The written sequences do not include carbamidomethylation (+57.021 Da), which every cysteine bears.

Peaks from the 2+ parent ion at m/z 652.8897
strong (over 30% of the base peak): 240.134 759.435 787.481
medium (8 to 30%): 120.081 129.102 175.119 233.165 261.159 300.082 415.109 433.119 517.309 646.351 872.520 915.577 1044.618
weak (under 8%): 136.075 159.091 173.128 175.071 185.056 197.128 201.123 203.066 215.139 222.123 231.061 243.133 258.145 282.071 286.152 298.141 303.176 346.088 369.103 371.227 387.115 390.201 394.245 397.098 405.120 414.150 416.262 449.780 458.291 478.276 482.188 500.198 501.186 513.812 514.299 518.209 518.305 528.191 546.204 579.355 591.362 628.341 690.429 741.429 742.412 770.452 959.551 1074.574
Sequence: FLEKPVLGFVR
Probability correct: 99%
Modified residues: none
Calculated mass: 1303.7652 Da
Explained intensity: 52%
Bond coverage: 8 of 10
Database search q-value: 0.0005
Organism: Mus musculus
Neutral mass: 1303.765 Da
Specificity: one end was not made by the enzyme
Residues whose order the peaks leave open: G8-V10
Labelled peaks:
- y1, 175.119
- y4, 478.276
- y5, 591.362
- y6, 690.429
- y7, 787.481
- y7(2+), 394.245
- y8, 915.577
- y8(2+), 458.291
- y9, 1044.618
- y10(2+), 579.355
- b2, 261.159
- b3, 390.201
- y7-17, 770.452
- y8-17(2+), 449.780
- y9-18(2+), 513.812
- y9-17(2+), 514.299
- a2, 233.165
- internal-PV, 197.128
- internal-LE-28, 215.139
- internal-EK-18, 240.134
- internal-LE, 243.133
- internal-EK, 258.145
- internal-LEK, 371.227
- Imm-F, 120.081

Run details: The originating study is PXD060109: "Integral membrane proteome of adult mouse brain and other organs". The material is from Mus musculus. Sample conditions: genotype: wild type; material: heart; extract: integral membrane fraction (carbonate-extracted); time: adult. Digestion: trypsin.